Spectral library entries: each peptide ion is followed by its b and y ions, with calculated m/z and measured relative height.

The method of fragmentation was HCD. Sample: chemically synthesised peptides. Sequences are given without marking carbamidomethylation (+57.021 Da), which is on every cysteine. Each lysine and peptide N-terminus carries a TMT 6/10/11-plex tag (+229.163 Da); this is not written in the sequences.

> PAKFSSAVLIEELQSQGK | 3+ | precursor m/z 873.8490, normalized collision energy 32
376.276 10 y_1
378.263 2 b_3(2+)
388.727 1 y_5(2+)
398.260 1 b_2
433.297 32 y_2
445.269 1 y_6(2+)
451.797 2 b_4(2+)
495.313 4 b_5(2+)
538.829 7 b_6(2+)
561.356 20 y_3
574.347 31 b_7(2+)
623.882 69 b_8(2+)
648.388 58 y_4
680.424 100 b_9(2+)
736.966 49 b_10(2+)
755.518 2 b_3
776.446 37 y_5
801.487 49 b_11(2+)
866.008 79 b_12(2+)
889.530 20 y_6
902.586 1 b_4
922.550 25 b_13(2+)
986.580 22 b_14(2+)
989.618 2 b_5
1018.573 17 y_7
1030.096 8 b_15(2+)
1076.651 2 b_6
1094.125 4 b_16(2+)
1122.636 2 b_17(2+)
1147.616 28 y_8
1246.756 10 b_8
1260.700 14 y_9
1359.840 9 b_9
1373.784 9 y_10
1472.924 6 b_10
1601.967 3 b_11
1731.009 3 b_12
1844.093 2 b_13

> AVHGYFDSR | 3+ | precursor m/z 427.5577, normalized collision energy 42
175.119 23 y_1
262.151 94 y_2
269.171 39 b_3(2+)
297.682 16 b_4(2+)
301.207 95 b_1
377.178 7 y_3
400.276 100 b_2
524.246 7 y_4
537.335 5 b_3
594.356 6 b_4
687.310 3 y_5
744.331 10 y_6

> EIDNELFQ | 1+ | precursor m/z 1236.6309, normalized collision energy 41
147.076 4 y_1
294.145 2 y_2
359.213 100 b_1
472.297 21 b_2
587.324 96 b_3
701.367 40 b_4
830.409 24 b_5
943.493 2 b_6

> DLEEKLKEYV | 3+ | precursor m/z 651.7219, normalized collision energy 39
118.086 2 y_1
281.150 4 y_2
345.197 100 b_1
458.281 21 b_2
537.316 13 b_5(2+)
587.324 25 b_3
593.858 7 b_6(2+)
683.921 6 y_7(2+)
716.366 16 b_4
748.442 3 y_8(2+)
767.450 13 y_4
804.984 9 y_9(2+)
880.534 9 y_5
1073.624 2 b_5
1186.708 1 b_6

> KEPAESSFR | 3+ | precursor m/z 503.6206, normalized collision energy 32
175.119 42 y_1
358.739 100 b_2(2+)
407.265 8 b_3(2+)
442.784 15 b_4(2+)
496.251 28 y_4
507.305 51 b_5(2+)
550.821 33 b_6(2+)
594.337 74 b_7(2+)
625.294 14 y_5
667.871 34 b_8(2+)
696.331 11 y_6
793.384 82 y_7
922.427 18 y_8

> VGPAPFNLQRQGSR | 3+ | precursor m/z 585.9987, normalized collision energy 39
175.119 26 y_1
262.151 3 y_2
319.172 7 y_3
329.239 20 b_1
366.199 1 y_6(2+)
386.260 33 b_2
422.741 3 y_7(2+)
447.231 14 y_4
479.762 3 y_8(2+)
483.313 2 b_3
554.350 100 b_4
601.823 14 y_10(2+)
637.342 2 y_11(2+)
655.383 4 b_10(2+)
685.868 15 y_12(2+)
714.379 69 y_13(2+)
719.412 1 b_11(2+)
747.923 2 b_12(2+)
791.439 17 b_13(2+)
798.471 8 b_6
912.514 10 b_7
1025.598 1 b_8

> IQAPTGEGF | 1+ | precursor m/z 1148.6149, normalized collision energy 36
166.086 1 y_1
223.108 4 y_2
343.254 44 b_1
471.313 100 b_2
510.219 2 y_5
542.350 29 b_3
607.272 11 y_6
639.403 2 b_4
678.309 2 y_7
740.450 3 b_5
797.472 4 b_6
926.514 5 b_7

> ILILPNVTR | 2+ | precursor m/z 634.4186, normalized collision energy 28
175.119 37 y_1
343.254 100 b_1
456.338 49 b_2
569.422 45 b_3
586.331 26 y_5
682.506 82 b_4
699.415 36 y_6
812.499 46 y_7
893.602 15 b_6
925.583 90 y_8
992.671 11 b_7
1093.718 16 b_8

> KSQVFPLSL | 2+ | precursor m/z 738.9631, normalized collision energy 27
219.134 5 y_2
332.218 1 y_3
429.271 47 y_4
451.297 16 b_4(2+)
524.831 93 b_5(2+)
573.358 16 b_6(2+)
576.339 13 y_5
587.428 3 b_1
629.900 100 b_7(2+)
673.416 73 b_8(2+)
674.460 1 b_2
802.519 2 b_3
901.587 13 b_4
1048.656 39 b_5

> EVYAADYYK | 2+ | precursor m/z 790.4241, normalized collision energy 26
359.213 59 b_1
376.276 33 y_1
458.281 49 b_2
539.339 16 y_2
621.345 38 b_3
692.382 28 b_4
702.402 100 y_3
763.419 21 b_5
817.429 24 y_4
878.446 89 b_6
888.466 30 y_5
959.504 28 y_6
1041.509 17 b_7
1122.567 47 y_7
1221.635 27 y_8